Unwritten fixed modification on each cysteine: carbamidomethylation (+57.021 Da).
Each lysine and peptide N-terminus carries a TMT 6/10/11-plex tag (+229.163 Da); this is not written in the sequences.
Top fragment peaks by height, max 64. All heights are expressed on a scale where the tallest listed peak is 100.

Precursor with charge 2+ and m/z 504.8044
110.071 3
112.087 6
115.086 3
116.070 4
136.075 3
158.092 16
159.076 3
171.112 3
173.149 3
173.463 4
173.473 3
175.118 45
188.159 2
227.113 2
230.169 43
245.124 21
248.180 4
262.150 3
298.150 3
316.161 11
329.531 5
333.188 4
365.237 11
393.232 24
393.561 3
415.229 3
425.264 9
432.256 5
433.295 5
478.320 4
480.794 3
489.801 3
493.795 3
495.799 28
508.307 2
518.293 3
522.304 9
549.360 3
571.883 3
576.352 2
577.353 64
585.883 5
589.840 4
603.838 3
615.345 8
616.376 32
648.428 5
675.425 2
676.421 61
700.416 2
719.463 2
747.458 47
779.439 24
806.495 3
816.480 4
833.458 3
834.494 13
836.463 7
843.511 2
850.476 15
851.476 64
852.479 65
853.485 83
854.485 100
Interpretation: YLAVASR (95%)
Chemical formula: C43[13C]4H78N11[15N]O12
Precursor mass error: -2.4 ppm
Intensity explained: 50%
Cleavages seen: 5 of 6
Protein match: Cytochrome b-c1 complex subunit 2, mitochondrial (CTHT_0007240, G0RYM7)
Position in protein: 491-497
Species: Chaetomium thermophilum
Observed mass: 1007.594 Da
Annotated peaks: 175.118 (y1), 262.150 (y2), 333.188 (y3), 432.256 (y4), 616.376 (y6), 393.232 (b1), 577.353 (b3), 676.421 (b4), 747.458 (b5), 834.494 (b6), 158.092 (y1-NH3), 245.124 (y2-NH3), 316.161 (y3-NH3), 415.229 (y4-NH3), 816.480 (b6-H2O), 365.237 (a1), 478.320 (a2), 549.360 (a3), 648.428 (a4), 719.463 (a5), 806.495 (a6), 495.799 (prec-H2O^2), 159.076 (internal-AS), 171.112 (internal-AV), 112.087 (Imm-R-NH3), 136.075 (Imm-Y), 230.169 (whole tag)

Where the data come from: The sample originates from Thermochaetoides thermophila. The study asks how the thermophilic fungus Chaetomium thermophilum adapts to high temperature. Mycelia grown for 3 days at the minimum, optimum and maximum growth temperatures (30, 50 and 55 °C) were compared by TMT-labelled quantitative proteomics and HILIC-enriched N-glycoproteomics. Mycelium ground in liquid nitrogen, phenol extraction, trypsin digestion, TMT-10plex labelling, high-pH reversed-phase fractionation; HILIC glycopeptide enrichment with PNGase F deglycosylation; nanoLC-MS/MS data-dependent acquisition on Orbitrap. Sample details: strain: CGMCC 3.17990; material: mycelium; medium: CCM medium; time: 3 days growth; temperature: 30, 50 and 55 °C mixed in one TMT set; fraction: 9. Protein cleavage by trypsin. Fragmentation was carried out by HCD, with Q Exactive Plus as the instrument.